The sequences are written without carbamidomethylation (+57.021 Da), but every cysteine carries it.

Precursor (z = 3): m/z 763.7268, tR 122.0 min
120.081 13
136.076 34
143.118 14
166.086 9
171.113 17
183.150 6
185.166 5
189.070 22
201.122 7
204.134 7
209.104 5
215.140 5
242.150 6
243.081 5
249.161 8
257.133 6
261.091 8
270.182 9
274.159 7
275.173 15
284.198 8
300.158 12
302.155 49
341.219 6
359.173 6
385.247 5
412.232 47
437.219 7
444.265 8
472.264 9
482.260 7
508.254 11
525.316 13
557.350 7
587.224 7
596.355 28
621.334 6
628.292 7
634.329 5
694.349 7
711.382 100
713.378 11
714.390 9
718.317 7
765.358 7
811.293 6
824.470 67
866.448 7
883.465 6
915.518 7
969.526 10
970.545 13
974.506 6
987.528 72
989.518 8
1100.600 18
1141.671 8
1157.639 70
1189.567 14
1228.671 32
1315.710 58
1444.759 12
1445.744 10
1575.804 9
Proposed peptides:
1. MGILGIEMESAGLYLN[Deamidated]AIHAGK (prob. 0.99)
Mods: deamidation on N16 | Molecular formula: C101H165N25O31S2 | Theoretical neutral mass: 2288.1545 Da | Precursor error: +1.8 ppm | Backbone bonds with an ion: 17 of 21 | Precursor neutral mass: 2288.159 Da
Peak assignments: 711.382 -> y7, 987.528 -> y9, 1157.639 -> y11, 824.470 -> y8, 1315.710 -> y13, 302.155 -> b3, 412.232 -> y4, 136.076 -> imm(Y), 1228.671 -> y12, 596.355 -> y6, 189.070 -> b2, 171.113 -> GI internal, 275.173 -> y3, 1189.567 -> b12, 143.118 -> GI-CO internal, 525.316 -> y5, 300.158 -> GIE internal, 1444.759 -> y14, 714.390 -> b7, 1575.804 -> y15, 472.264 -> b5, 284.198 -> GIL internal, 261.091 -> EM internal, 444.265 -> a5, 437.219 -> N[Deamidated]AIH internal, 694.349 -> y7-NH3, 204.134 -> y2, 274.159 -> a3, 341.219 -> GILG internal, 242.150 -> AGL internal, 243.081 -> EM-H2O internal, 209.104 -> HA internal

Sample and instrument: This sample is of Staphylococcus aureus origin. The peptides come from proteins digested with trypsin. Mass spectrometer used: Orbitrap Fusion Lumos.